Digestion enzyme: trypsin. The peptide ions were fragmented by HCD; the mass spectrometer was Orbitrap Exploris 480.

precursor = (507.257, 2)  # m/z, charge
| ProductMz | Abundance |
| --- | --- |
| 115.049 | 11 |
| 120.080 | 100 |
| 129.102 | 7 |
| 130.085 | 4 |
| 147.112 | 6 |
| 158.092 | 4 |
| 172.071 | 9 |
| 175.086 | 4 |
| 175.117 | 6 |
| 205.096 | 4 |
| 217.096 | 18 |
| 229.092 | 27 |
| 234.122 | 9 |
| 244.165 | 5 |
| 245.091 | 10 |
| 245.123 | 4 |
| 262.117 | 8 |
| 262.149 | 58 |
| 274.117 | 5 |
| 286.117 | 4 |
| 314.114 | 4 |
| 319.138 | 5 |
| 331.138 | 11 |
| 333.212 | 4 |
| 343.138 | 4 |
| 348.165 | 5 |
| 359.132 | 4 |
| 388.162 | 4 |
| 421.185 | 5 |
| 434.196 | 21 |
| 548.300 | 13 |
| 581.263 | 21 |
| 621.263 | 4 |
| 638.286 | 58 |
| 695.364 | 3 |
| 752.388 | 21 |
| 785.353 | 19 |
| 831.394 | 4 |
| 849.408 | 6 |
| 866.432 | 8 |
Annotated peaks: 147.112 (y1 +K), 333.212 (y3 +SV), 548.300 (y5 +TN), 695.364 (y6 +F), 752.388 (y7 +G), 866.432 (y8 +N), 262.117 (b2 +FN), 319.138 (b3 +G), 129.102 (y1-H2O), 130.085 (y1-NH3), 849.408 (y8-NH3), 245.091 (b2-NH3), 234.122 (a2), 120.080 (imm(F))
Sequences that fit:
* FNGFTNSVK, probability 90%
Calculated mass: 1012.4978 Da; Matched intensity: 39%; Cleavages seen: 6 of 8; Observed mass: 1012.499 Da; Residues the ladder does not order: T5-N6, S7-V8
Likely co-fragmented peptide: GGNFGFGDSR/2 at m/z 507.22, with 115.049 (b2), 175.117 (y1), 229.092 (b3), 262.149 (y2), 434.196 (y4), 581.263 (y5), 638.286 (y6), 785.353 (y7)